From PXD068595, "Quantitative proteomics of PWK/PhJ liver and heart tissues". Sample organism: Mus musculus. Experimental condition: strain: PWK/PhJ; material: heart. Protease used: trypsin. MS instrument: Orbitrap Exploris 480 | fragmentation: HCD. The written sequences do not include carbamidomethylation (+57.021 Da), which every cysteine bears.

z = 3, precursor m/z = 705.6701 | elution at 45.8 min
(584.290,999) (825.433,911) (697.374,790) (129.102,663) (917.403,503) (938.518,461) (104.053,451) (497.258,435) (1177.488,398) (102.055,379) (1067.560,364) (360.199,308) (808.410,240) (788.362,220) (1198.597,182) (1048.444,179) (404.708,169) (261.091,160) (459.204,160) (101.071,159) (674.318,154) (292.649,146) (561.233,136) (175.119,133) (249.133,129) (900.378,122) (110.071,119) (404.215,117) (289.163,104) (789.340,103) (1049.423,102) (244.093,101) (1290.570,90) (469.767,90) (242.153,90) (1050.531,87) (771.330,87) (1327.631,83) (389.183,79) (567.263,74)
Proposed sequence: KMEGDLNEMEIQLSHANR
Estimated probability: 99%
Lower-ranked matches: n/a
Modifications: none
Molecular formula: C86H143N27O31S2
Calculated mass: 2113.9885 Da
Error: -0.0 ppm
Intensity explained: 91%
Cleavages seen: 14 of 17
Observed mass: 2113.988 Da
Peaks accounted for:
y5	584.290
y7	825.433
y6	697.374
b8	917.403
y8	938.518
Imm-M	104.053
y4	497.258
b10	1177.488
Imm-E	102.055
y9	1067.560
y3	360.199
y7-NH3	808.410
b7	788.362
y10	1198.597
b9	1048.444
y7-NH3 2+	404.708
ME internal	261.091
b8 2+	459.204
Imm-Q	101.071
b6	674.318
y5 2+	292.649
b5	561.233
y1	175.119
y4 2+	249.133
b8-NH3	900.378
Imm-H	110.071
y7-H2O 2+	404.215
y2	289.163
NE internal	244.093
b11	1290.570
y8 2+	469.767
y9-NH3	1050.531
b7-NH3	771.330
y11	1327.631
b3	389.183
y5-NH3	567.263